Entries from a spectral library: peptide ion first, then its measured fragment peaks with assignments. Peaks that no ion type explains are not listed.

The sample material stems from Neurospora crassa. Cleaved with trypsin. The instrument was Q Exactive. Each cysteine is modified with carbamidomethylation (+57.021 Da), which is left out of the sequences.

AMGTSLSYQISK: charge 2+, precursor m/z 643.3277
101.0720 / 25 = imm Q,
104.0530 / 20 = imm M,
129.1030 / 59 = y1-H2O,
136.0760 / 49 = imm Y,
147.1140 / 29 = y1,
175.0910 / 100 = a2,
203.0850 / 42 = b2,
234.1450 / 35 = y2,
260.1070 / 14 = b3,
347.2300 / 21 = y3,
475.2890 / 15 = y4,
638.3570 / 18 = y5,
725.3850 / 44 = y6,
838.4710 / 12 = y7,
925.5090 / 19 = y8,
1083.5730 / 25 = y10
How sure: 0.99